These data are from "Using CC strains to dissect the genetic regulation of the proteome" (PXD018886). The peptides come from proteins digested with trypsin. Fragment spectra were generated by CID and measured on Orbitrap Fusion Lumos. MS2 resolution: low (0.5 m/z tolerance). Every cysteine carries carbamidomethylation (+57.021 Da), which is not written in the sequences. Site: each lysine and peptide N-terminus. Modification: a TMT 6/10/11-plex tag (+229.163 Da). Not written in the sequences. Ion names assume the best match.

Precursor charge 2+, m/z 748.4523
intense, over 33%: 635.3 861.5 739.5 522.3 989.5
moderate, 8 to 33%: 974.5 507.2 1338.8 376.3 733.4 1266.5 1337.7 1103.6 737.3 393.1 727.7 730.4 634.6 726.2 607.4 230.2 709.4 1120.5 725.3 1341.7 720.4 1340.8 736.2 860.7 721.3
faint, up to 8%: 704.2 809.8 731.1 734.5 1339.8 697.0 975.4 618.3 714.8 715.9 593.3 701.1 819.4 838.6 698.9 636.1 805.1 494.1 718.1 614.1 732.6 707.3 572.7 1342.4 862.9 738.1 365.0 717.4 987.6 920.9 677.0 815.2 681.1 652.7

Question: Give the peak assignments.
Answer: y3 or b3 = 635.3, y5 = 861.5, precursor-H2O^2 = 739.5, b2 = 522.3, b6 = 989.5, y6 = 974.5, y2 = 507.2, y1 = 376.3, y7 = 1103.6, b1 = 393.1, b4-H2O = 730.4, a3 = 607.4, b7 = 1120.5, a4 = 720.4, y6 M+1 = 975.4

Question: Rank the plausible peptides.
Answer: YELLLQMK
Match confidence: 99%
Next best: -

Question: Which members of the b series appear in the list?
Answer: b1, b2, b6 and b7.

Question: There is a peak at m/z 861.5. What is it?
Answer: You are looking at y5 at m/z 861.5, which corresponds to the last 5 residues (LLQMK), charge 1+.

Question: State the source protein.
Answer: Vacuolar protein sorting-associated protein 37A (Vps37a, Q8CHS8), residues 301 to 308.